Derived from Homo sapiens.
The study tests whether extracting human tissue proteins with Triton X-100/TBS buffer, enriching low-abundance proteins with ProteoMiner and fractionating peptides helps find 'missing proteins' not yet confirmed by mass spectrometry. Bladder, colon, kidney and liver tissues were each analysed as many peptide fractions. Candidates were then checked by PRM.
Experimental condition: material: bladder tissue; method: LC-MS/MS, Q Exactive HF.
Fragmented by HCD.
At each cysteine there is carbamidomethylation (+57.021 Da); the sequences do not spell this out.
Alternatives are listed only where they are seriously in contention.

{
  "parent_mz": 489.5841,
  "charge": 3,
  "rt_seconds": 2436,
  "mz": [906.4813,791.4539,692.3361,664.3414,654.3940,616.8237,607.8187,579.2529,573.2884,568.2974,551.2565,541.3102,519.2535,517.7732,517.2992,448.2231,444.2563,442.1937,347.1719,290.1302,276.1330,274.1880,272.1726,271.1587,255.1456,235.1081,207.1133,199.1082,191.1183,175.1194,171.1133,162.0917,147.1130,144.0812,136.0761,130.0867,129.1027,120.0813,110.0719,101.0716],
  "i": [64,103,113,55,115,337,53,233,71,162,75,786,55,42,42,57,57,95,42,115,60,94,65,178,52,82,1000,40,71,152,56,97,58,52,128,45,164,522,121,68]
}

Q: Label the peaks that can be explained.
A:
* 207.11 = a(2)
* 541.31 = y(5)
* 120.08 = imm(F)
* 616.82 = y(11)^2
* 579.25 = int PTQDH
* 271.16 = y(5)^2
* 568.30 = y(10)^2
* 175.12 = y(1)
* 110.07 = imm(H)
* 654.39 = y(6)
* 692.34 = int PTQDHL
* 791.45 = y(7)
* 442.19 = int PTQD
* 235.11 = b(2)
* 101.07 = imm(Q)
* 272.17 = y(2)
* 906.48 = y(8)
* 444.26 = y(4)
* 171.11 = int PT-CO
* 607.82 = y(11)-H2O^2
* 255.15 = y(2)-NH3
* 517.77 = y(9)^2
* 199.11 = int PT

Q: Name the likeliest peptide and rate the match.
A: SFPTQDHLPATPR
Chance of being right: 99%

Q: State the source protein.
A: Semaphorin-3F (SEMA3F, Q13275), residues 19 to 31.

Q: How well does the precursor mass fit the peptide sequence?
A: With a calculated m/z of 489.5844, the error comes to -0.6 ppm.

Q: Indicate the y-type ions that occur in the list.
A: y1, y2, y4, y5, y6, y7, y8, y9, y10 and y11.

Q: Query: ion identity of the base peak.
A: The ion observed at m/z 207.1133 is a(2). It represents the first 2 residues (SF), charge 1+, minus CO.